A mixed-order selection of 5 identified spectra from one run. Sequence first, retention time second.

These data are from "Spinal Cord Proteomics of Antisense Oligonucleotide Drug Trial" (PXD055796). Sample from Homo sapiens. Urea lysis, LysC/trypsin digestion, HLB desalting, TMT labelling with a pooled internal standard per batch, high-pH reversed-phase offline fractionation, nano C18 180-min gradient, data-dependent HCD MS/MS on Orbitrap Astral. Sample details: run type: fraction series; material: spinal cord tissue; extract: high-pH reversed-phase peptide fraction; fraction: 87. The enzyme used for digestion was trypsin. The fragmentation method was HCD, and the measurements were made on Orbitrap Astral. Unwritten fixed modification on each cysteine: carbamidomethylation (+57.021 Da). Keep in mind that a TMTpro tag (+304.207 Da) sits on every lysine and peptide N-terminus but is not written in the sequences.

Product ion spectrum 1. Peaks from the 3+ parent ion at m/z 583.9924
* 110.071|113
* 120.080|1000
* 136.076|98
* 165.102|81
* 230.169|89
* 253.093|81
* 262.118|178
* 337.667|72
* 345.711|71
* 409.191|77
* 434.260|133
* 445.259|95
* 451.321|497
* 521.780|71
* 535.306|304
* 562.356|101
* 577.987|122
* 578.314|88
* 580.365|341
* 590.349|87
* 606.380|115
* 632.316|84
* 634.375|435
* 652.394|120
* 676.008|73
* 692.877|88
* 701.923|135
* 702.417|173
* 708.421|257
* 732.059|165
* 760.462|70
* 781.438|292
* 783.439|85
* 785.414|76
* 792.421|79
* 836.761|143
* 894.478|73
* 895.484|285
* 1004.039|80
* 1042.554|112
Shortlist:
  ETVFNFQEK	99%
Peak annotations: 120.080: immonium F, 262.118: int FN, 345.711: y(3)-H2O++, 409.191: int FNF, 434.260: b(1)+, 451.321: y(1)+, 535.306: b(2)+, 562.356: y(2)-H2O+, 577.987: parent-H2O+++, 578.314: parent-NH3+++, 580.365: y(2)+, 606.380: a(3)+, 634.375: b(3)+, 708.421: y(3)+, 781.438: b(4)+, 895.484: b(5)+, 1042.554: b(6)+
Eluted at 8.0 min

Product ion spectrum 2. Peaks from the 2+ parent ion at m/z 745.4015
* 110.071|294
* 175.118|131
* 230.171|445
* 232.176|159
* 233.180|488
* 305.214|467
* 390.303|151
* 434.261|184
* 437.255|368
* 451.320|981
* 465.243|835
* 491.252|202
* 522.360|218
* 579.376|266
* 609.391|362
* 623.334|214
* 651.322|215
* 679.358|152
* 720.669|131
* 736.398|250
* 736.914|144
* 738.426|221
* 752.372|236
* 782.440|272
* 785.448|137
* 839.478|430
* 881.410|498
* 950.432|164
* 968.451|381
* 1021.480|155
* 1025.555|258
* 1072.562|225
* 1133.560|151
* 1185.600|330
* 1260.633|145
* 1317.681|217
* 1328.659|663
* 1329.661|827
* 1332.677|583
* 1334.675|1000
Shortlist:
  CWTESAK	99%
Peak annotations: 305.214: tag ion, 437.255: a(1)+, 451.320: y(1)+, 465.243: b(1)+, 522.360: y(2)+, 609.391: y(3)+, 623.334: a(2)+, 651.322: b(2)+, 736.398: parent-H2O++, 738.426: y(4)+, 752.372: b(3)+, 839.478: y(5)+, 881.410: b(4)+, 950.432: b(5)-H2O+, 968.451: b(5)+, 1021.480: b(6)-H2O+, 1025.555: y(6)+
Eluted at 3.3 min

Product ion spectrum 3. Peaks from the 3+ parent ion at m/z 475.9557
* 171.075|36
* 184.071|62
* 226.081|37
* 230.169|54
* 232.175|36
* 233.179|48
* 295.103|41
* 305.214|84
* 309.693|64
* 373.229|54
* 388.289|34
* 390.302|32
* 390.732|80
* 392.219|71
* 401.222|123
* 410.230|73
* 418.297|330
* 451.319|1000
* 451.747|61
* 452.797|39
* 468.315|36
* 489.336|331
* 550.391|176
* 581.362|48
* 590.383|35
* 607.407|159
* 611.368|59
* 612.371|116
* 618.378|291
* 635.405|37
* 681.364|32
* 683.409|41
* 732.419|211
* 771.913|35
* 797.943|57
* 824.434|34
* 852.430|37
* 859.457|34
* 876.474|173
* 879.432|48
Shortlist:
  LAENSGVK	99%
Peak annotations: 305.214: tag ion, 390.302: a(1)+, 418.297: b(1)+, 451.319: y(1)+, 489.336: b(2)+, 550.391: y(2)+, 590.383: a(3)+, 607.407: y(3)+, 618.378: b(3)+, 732.419: b(4)+, 859.457: b(6)-NH3+, 876.474: b(6)+
Eluted at 3.1 min

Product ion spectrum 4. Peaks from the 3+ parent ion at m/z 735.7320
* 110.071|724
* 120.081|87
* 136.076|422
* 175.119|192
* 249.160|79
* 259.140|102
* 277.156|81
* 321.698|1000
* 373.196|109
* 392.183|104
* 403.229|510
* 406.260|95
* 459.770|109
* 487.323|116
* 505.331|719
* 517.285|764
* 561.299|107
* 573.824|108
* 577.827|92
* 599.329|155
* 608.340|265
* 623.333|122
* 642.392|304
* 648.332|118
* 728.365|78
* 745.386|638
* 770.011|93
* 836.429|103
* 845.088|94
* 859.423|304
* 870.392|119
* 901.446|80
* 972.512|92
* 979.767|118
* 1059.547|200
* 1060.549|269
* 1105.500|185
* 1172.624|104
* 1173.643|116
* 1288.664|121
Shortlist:
  TVHYLDLSLNPSGEVTR	99%
Peak annotations: 110.071: immonium H, 136.076: immonium Y, 175.119: y(1)+, 249.160: int YL-CO, 259.140: y(2)-NH3+, 277.156: int YL, 321.698: b(3)++, 373.196: y(7)++, 392.183: int YLD, 403.229: b(4)++, 406.260: b(1)+, 459.770: b(5)++, 487.323: b(2)-H2O+, 505.331: b(2)+, 517.285: b(6)++, 561.299: y(5)+, 573.824: b(7)++, 608.340: b(8)-H2O++, 642.392: b(3)+, 648.332: y(6)+, 728.365: y(7)-NH3+, 745.386: y(7)+, 859.423: y(8)+, 972.512: y(9)+, 1059.547: y(10)+, 1172.624: y(11)+
Eluted at 8.3 min

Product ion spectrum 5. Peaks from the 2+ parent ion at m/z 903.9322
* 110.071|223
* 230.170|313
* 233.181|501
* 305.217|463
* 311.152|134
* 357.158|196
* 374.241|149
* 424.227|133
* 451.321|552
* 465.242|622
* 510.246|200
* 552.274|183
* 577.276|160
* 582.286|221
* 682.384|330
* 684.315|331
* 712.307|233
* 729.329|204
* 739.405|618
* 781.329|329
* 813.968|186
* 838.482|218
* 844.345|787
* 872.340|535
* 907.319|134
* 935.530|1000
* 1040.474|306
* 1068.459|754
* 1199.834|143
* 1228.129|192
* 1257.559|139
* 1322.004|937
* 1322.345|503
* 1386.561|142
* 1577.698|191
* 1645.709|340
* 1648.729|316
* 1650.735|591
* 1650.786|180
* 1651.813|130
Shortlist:
  CSCCPVGCAK	99%
Peak annotations: 357.158: int CPV, 451.321: y(1)+, 465.242: b(1)+, 552.274: b(2)+, 682.384: y(3)+, 684.315: a(3)+, 712.307: b(3)+, 739.405: y(4)+, 838.482: y(5)+, 844.345: a(4)+, 872.340: b(4)+, 935.530: y(6)+, 1068.459: b(6)+
Eluted at 2.1 min